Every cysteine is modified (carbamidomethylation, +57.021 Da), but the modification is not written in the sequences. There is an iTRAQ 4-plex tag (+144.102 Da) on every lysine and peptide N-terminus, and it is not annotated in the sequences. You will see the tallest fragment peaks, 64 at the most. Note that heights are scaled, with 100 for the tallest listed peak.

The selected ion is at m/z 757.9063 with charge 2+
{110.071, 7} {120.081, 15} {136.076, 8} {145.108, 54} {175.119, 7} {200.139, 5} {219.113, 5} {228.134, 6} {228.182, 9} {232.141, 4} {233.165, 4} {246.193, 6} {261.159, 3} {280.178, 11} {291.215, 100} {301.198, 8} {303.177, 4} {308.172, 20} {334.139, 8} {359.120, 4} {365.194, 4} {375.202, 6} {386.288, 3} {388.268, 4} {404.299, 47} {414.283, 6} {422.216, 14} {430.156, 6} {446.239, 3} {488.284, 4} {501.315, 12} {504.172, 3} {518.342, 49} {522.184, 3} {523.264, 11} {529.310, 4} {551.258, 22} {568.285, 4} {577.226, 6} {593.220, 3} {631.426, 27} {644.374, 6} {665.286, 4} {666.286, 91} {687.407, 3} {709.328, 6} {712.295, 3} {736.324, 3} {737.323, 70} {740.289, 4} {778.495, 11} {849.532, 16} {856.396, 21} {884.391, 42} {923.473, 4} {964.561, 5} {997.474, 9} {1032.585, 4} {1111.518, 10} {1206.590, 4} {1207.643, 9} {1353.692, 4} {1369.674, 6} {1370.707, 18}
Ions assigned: 120.081: imm. F; 136.076: imm. Y; 145.108: tag ion; 200.139: internal-IN-CO; 219.113: internal-AF; 228.134: internal-IN; 233.165: internal-FI-CO; 261.159: internal-FI; 280.178: a1; 291.215: y1; 308.172: b1; 334.139: internal-DAF; 359.120: internal-GGED; 365.194: b2; 375.202: internal-FIN; 386.288: y2-H2O; 404.299: y2; 422.216: b3; 446.239: internal-AFIN; 488.284: internal-FINI; 501.315: y3-NH3; 518.342: y3; 523.264: a4; 551.258: b4; 631.426: y4; 666.286: b5; 709.328: a6; 737.323: b6; 778.495: y5; 849.532: y6; 856.396: a7; 884.391: b7; 964.561: y7; 997.474: b8; 1111.518: b9; 1206.590: b10-H2O; 1207.643: y10
Rank 1: YGGEDAFINIK (near certain, 99%)
PTMs: only the fixed ones | Molecular formula: C64[13C]6H107N15[15N]2O20 | Calculated monoisotopic mass: 1513.8020 Da | Bond coverage: 10 of 10 | Precursor neutral mass: 1513.798 Da

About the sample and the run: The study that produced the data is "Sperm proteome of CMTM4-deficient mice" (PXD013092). The biological material was derived from Mus musculus. For digestion, trypsin was used. What were the spectra measured on? Q Exactive.